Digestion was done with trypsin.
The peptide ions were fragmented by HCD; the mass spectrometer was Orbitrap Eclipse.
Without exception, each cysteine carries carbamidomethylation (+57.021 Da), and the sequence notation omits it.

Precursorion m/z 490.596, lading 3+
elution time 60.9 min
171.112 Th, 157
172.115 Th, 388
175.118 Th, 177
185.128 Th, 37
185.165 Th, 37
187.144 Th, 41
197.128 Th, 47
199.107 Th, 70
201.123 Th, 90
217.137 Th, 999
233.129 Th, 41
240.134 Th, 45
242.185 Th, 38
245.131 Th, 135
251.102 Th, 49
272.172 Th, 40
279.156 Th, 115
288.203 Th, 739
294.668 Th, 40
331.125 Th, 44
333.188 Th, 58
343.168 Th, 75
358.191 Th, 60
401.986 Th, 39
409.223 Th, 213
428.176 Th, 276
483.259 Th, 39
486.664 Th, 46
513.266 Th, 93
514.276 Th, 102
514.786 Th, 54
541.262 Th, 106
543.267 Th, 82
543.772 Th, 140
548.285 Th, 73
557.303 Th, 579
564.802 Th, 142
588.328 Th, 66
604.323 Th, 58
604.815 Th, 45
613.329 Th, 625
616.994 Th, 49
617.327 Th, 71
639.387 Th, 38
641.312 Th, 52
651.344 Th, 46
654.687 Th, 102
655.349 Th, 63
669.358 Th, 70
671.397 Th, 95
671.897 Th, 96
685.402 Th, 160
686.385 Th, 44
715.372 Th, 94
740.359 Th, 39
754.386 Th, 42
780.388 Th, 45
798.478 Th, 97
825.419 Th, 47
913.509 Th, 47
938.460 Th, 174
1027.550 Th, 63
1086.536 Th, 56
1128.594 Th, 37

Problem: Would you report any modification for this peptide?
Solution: None.

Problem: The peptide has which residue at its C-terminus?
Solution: Residue: arginine (R).

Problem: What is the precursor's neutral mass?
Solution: 1468.766 Da, obtained as 3 × (m/z − 1.00728).

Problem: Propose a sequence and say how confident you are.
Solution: {"MIPTNDLKPGDLR": "very strong"}

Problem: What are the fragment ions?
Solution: y1 (175.118), y2 (288.203), y5 (557.303), y5²⁺ (279.156), y6 (685.402), y7 (798.478), y8 (913.509), y9 (1027.550), y9²⁺ (514.276), y10 (1128.594), y10²⁺ (564.802), y11²⁺ (613.329), y11³⁺ (409.223), b2 (245.131), y11-H2O²⁺ (604.323), y11-NH3²⁺ (604.815), a2 (217.137), internal-PT-CO (171.112), internal-PT (199.107), internal-LK (242.185), internal-TND (331.125), internal-PTND (428.176), internal-PTNDL (541.262), internal-PTNDLK (669.358)